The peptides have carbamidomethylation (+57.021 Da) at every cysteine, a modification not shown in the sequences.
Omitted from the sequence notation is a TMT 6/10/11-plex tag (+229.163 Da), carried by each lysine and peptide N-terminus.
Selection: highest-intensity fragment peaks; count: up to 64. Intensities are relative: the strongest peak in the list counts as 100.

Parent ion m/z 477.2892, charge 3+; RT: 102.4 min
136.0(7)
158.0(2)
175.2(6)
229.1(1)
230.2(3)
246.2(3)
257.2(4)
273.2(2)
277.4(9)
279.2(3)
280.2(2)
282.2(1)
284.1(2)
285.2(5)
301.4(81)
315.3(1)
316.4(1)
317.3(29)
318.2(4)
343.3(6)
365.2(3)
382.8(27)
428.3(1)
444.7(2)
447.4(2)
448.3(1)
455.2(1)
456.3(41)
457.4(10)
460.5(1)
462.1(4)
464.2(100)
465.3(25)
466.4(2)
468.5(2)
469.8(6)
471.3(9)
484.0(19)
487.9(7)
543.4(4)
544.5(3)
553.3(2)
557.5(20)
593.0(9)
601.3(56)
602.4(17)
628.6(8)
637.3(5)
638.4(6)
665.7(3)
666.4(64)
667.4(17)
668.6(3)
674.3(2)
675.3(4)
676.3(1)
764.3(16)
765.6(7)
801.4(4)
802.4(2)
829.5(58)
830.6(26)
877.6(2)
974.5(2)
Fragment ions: 136.0 = immonium Y, 175.2 = y1, 246.2 = y2, 277.4 = b3++, 301.4 = y5++, 317.3 = y3, 343.3 = b1, 382.8 = y6++, 456.3 = b2, 457.4 = b2 M+1, 464.2 = y4, 465.3 = y4 M+1, 471.3 = prec-H2O+++, 484.0 = b6++, 487.9 = y8++, 553.3 = b3, 557.5 = b7++, 593.0 = b8++, 601.3 = y5, 602.4 = y5 M+1, 628.6 = b9++, 666.4 = b4, 667.4 = b4 M+1, 764.3 = y6, 829.5 = b5, 830.6 = b5 M+1, 974.5 = y8
Sequence: LLPLYHFAAR
Certainty: 0.99
Chemical formula: C67[13C]4H109N16[15N]O14 | Precursor error: +0.9 ppm | Share of listed intensity explained: 87% | Observed mass: 1428.846 Da | Stretches of unproven order: none

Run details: The analysed material came from Paratrimastix pyriformis. Conditions of this sample: material: cells; tmt channels: differential centrifugation subcellular fractions (LOPIT). Cleaved with trypsin. How were the spectra acquired? On Orbitrap Fusion, using CID. Expect fragment mass errors of up to 0.5 m/z.